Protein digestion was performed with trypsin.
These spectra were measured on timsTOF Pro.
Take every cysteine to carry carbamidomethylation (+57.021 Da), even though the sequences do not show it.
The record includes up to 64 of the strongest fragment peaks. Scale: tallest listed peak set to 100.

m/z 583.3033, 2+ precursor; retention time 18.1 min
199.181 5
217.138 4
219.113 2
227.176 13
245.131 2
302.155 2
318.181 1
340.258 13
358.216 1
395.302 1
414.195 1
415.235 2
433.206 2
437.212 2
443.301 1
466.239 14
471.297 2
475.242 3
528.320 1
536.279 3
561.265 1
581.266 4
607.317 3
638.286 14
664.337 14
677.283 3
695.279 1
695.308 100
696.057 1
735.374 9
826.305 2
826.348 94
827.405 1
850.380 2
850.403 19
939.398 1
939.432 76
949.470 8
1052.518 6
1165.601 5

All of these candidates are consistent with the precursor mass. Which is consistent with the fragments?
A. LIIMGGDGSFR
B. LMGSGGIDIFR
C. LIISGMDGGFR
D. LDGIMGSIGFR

A, i.e. LIIMGGDGSFR. The counts of b and y ions that match are 11 for A, 3 for B, 5 for C and 1 for D.

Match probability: 99%
Ions assigned: a(2) (199.181); int. IM-CO (217.138); b(2) (227.176); int. IM (245.131); int. IMG (302.155); b(3) (340.258); int. IIM (358.216); int. IIMG (415.235); a(4) (443.301); y(4) (466.239); b(4) (471.297); b(5) (528.320); y(5) (581.266); y(6) (638.286); y(7) (695.308); y(8) (826.348); y(9) (939.432); y(10) (1052.518); precursor (1165.601)